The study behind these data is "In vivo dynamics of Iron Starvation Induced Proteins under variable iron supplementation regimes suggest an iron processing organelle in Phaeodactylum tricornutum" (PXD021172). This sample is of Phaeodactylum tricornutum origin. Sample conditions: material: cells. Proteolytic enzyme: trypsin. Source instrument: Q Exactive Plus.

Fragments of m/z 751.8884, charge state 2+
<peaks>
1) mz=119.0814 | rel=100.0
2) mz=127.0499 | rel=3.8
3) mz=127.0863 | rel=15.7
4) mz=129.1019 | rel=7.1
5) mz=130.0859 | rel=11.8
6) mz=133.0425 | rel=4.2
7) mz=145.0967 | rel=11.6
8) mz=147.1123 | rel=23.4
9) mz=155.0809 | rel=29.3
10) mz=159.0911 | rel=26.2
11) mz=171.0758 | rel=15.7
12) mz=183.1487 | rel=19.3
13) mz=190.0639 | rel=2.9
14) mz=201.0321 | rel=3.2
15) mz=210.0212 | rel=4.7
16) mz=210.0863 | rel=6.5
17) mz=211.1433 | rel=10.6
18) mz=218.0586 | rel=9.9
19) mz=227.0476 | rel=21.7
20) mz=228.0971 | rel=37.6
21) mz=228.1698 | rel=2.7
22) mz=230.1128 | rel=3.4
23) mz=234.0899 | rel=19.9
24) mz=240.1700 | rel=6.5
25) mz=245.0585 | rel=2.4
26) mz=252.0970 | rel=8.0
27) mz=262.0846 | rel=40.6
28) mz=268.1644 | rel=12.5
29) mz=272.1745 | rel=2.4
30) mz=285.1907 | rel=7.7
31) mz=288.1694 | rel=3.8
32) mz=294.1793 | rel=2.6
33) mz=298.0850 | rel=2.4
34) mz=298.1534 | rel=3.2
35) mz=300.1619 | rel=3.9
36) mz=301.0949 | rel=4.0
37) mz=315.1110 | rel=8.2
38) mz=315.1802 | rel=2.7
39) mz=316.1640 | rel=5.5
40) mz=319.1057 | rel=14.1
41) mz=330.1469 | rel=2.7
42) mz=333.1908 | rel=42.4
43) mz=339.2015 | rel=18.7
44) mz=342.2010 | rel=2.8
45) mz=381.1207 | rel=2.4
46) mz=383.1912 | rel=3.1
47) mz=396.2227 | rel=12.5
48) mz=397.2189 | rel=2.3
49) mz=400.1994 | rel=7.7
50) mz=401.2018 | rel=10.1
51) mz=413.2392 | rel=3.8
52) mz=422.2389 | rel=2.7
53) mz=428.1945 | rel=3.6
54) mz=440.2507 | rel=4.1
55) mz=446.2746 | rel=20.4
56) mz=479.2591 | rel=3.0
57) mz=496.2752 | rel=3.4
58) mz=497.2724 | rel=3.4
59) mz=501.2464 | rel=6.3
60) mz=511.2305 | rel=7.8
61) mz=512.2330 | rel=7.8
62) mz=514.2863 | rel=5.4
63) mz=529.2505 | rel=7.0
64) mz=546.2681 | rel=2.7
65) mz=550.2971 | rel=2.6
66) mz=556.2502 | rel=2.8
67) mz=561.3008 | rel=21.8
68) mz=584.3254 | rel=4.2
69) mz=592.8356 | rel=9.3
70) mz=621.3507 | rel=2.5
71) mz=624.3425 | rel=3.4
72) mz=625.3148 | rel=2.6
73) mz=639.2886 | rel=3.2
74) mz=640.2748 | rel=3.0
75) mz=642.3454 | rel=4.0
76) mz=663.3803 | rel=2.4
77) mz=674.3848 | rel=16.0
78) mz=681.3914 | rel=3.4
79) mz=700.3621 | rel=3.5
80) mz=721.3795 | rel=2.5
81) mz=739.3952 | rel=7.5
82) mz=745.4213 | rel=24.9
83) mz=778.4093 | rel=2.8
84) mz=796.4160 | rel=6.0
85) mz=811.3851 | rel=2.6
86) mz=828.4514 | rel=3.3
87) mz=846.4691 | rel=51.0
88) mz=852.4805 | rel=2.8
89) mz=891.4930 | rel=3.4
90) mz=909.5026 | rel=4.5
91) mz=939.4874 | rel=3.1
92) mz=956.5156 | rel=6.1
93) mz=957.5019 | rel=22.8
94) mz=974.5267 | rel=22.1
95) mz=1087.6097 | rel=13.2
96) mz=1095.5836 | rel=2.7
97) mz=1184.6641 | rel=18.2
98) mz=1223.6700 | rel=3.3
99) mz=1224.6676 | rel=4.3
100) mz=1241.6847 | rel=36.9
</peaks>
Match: TC(cam)GPLQTALDLWK
Estimated confidence: 0.99
Formula: C67H107N17O20S
Error: +1.6 ppm
Bonds covered: 11 of 12
Source protein: Ribulose bisphosphate carboxylase large chain (rbcL, Q9TK52)
Location: 456-468
Organism: Phaeodactylum tricornutum
Order taken from the database: T1-C2
Identified fragments:
y7 846.4691
y2 333.1908
b2 262.0846
y11 1241.6847
internal-GP 155.0809
immonium W 159.0911
y6 745.4213
y1 147.1123
y8-NH3 957.5019
y8 974.5267
y4 561.3008
y3 446.2746
a2 234.0899
internal-PL-CO 183.1487
internal-PLQ 339.2015
y10 1184.6641
y5 674.3848
internal-GP-CO 127.0863
b3 319.1057
y9 1087.6097
internal-GPL 268.1644
internal-GPLQ 396.2227
y1-NH3 130.0859
internal-PL 211.1433
internal-TALD 401.2018
internal-C(cam)G 218.0586
y10 2+ 592.8356
internal-C(cam)GP 315.1110
b5-H2O 511.2305
y1-H2O 129.1019
y8-H2O 956.5156
y2-NH3 316.1640
y11-NH3 1224.6676
y10-NH3 2+ 584.3254
immonium C(cam) 133.0425
internal-PLQT 440.2507
b3-H2O 301.0949
internal-ALDL 413.2392
internal-C(cam)GPL 428.1945
internal-QT 230.1128
y11-H2O 1223.6700
y7-H2O 828.4514
b6-H2O 639.2886
b6-NH3 640.2748
y8-NH3 2+ 479.2591
internal-C(cam)G-CO 190.0639
internal-LDL 342.2010
y2-H2O 315.1802
y11 2+ 621.3507